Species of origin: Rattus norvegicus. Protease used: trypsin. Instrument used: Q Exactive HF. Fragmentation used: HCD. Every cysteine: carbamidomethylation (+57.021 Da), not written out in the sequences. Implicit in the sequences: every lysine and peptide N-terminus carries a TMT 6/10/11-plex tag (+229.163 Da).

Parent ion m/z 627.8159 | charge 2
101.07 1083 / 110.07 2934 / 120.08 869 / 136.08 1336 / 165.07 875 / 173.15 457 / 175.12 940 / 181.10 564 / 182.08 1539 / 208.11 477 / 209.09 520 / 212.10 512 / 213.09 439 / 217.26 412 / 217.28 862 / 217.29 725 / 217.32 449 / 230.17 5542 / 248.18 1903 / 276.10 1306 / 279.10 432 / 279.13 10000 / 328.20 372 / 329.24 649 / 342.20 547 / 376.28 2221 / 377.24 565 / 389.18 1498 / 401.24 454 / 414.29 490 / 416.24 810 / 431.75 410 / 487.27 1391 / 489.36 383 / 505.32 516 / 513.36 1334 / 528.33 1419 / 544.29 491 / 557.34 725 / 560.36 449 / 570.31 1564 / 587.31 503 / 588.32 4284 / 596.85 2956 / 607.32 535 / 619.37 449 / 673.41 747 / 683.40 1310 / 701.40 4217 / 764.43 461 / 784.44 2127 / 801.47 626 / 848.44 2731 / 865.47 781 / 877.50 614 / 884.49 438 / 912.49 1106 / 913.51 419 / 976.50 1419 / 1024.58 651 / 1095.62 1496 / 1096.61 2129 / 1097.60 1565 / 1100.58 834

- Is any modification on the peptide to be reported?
  Yes, oxidation on M6.

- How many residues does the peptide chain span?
  It contains 9 residues.

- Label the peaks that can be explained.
  - Imm-Q, 101.07
- Imm-Y, 136.08
- y1, 182.08
- cleaved tag, 230.17
- y2, 279.13
- y3-H2O, 389.18
- b2, 416.24
- b3, 487.27
- b4-H2O, 570.31
- b4, 588.32
- a5, 673.41
- b5-H2O, 683.40
- b5, 701.40
- b6-CH4SO, 784.44
- b6, 848.44
- b7-CH4SO, 912.49
- b7, 976.50

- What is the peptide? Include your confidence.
  DAATIM[Oxidation]QPY - 99%